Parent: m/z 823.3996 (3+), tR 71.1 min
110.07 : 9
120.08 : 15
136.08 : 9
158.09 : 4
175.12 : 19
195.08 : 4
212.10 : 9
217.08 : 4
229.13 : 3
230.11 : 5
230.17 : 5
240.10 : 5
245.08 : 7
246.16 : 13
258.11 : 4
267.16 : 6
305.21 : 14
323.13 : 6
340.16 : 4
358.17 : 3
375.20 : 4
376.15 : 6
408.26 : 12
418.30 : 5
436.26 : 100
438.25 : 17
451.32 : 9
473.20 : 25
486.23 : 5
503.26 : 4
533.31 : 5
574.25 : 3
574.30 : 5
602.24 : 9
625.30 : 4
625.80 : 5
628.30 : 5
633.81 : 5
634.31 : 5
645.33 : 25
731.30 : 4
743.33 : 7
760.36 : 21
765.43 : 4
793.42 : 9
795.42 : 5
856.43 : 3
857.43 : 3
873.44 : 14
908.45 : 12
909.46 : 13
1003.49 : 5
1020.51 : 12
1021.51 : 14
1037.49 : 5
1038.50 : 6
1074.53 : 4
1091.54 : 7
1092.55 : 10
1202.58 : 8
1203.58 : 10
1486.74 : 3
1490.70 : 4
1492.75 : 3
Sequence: (+304.21)-MPPYDEQTQ(-17.03)AFIDAAQEAR, probability 0.55 / (+304.21)-MPPYDEQ(-17.03)TQAFIDAAQEAR, probability 0.20
The site of the modification is ambiguous.
Observed mass: 2467.177 Da
Peak assignments (top candidate):
120.08: imm. F
136.08: imm. Y
158.09: y1-NH3
175.12: y1
212.10: QT-H2O internal
217.08: DE-CO internal
229.13: y2-NH3
230.11: QT internal
240.10: EQ-H2O internal
245.08: DE internal
246.16: y2
258.11: EQ internal
305.21: cleaved tag
358.17: y3-NH3
375.20: y3
376.15: PYD internal
408.26: a1
436.26: b1
473.20: PPYD internal
486.23: y4-NH3
503.26: y4
533.31: b2
574.30: y5
602.24: PPYDE internal
628.30: y6-NH3
645.33: y6
743.33: y7-NH3
760.36: y7
765.43: a4
793.42: b4
873.44: y8
908.45: b5
909.46: b5 13C
1003.49: y9-NH3
1020.51: y9
1021.51: y9 13C
1037.49: b6
1091.54: y10
1092.55: y10 13C
1202.58: y11
1203.58: y11 13C

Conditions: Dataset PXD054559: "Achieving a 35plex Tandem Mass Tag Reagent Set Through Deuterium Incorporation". The material is from Homo sapiens. Experimental condition: material: cells. Digestion was done with trypsin. Fragmentation was done with HCD.